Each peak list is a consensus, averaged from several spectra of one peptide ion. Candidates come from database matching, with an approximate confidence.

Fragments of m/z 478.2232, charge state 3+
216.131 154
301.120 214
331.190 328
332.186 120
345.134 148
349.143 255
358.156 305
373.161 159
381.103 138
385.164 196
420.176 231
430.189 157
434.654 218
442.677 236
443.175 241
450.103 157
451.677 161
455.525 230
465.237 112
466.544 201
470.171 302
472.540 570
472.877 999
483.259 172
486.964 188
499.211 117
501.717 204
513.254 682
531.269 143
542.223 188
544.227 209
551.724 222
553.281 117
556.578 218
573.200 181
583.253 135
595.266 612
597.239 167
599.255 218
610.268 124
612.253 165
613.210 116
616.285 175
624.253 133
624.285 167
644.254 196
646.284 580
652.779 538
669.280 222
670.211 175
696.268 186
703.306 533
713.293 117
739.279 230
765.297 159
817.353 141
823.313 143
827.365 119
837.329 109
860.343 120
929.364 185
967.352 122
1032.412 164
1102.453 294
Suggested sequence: KDKDENGDEAPSK
Confidence in the match: almost certain
Share of listed intensity explained: 45%
Fragment matches: 216.131 -> a2 | 331.190 -> y3 | 373.161 -> int KDE | 385.164 -> b7-H2O^2+ | 442.677 -> b8-H2O^2+ | 443.175 -> b8-NH3^2+ | 451.677 -> b8^2+ | 472.540 -> prec-NH3^3+ | 513.254 -> y5-H2O | 531.269 -> y5 | 551.724 -> b10^2+ | 595.266 -> y11^2+ | 599.255 -> b5-NH3 | 616.285 -> b5 | 644.254 -> y12-NH3^2+ | 646.284 -> y6 | 652.779 -> y12^2+ | 703.306 -> y7 | 713.293 -> b6-NH3 | 817.353 -> y8 | 929.364 -> y9-NH3 | 1102.453 -> b10

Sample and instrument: The sample was prepared from Zea mays. Fragmentation | CID.